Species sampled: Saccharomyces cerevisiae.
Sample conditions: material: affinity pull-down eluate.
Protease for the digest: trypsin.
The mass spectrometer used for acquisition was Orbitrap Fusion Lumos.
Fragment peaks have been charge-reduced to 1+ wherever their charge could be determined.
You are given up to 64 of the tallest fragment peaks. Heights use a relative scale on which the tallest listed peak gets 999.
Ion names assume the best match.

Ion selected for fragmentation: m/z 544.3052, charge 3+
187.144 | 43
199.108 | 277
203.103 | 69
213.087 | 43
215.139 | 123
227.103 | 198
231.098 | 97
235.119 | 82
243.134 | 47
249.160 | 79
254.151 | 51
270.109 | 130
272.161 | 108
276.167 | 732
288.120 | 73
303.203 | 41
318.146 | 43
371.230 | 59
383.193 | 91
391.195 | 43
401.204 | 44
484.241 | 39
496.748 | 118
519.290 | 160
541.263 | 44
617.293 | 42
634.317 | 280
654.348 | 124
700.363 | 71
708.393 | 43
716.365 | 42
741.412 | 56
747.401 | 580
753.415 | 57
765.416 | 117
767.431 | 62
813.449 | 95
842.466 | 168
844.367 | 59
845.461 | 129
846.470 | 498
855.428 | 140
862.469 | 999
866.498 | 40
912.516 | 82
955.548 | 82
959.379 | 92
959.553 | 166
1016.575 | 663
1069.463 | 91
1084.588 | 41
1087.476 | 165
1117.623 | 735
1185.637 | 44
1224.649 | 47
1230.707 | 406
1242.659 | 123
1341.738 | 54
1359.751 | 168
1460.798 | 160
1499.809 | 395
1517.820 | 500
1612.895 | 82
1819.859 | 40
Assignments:
| m/z | ion |
|---|---|
| 276.167 | y2 +TR |
| 391.195 | y3 +D |
| 519.290 | y4 +K |
| 634.317 | y5 +D |
| 747.401 | y6 +I |
| 846.470 | y7 +V |
| 959.553 | y8 +L |
| 1016.575 | y9 +G |
| 1117.623 | y10 +T |
| 1230.707 | y11 +L |
| 1359.751 | y12 +E |
| 1460.798 | y13 +T |
| 1517.820 | y14 +G |
| 272.161 | b3 +IGT |
| 401.204 | b4 +E |
| 617.293 | y5-NH3 |
| 1341.738 | y12-H2O |
| 1499.809 | y14-H2O |
| 254.151 | b3-H2O |
| 383.193 | b4-H2O |
| 654.348 | b7-H2O |
| 767.431 | b8-H2O |
| 866.498 | b9-H2O |
| 187.144 | int. LT-CO |
| 203.103 | int. TE-CO |
| 213.087 | int. TE-H2O |
| 215.139 | int. LT |
| 231.098 | int. TE |
| 243.134 | int. EL |
| 270.109 | int. GTE-H2O |
| 288.120 | int. GTE |
| 371.230 | int. TGLV |
ID: IGTELTGLVIDKDTR - 99%
Theoretical neutral mass: 1629.8938 Da | Precursor mass error: +0.0 ppm | Share of listed intensity explained: 64% | Bond coverage: 13 of 14 | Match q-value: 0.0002 | Species: Saccharomyces cerevisiae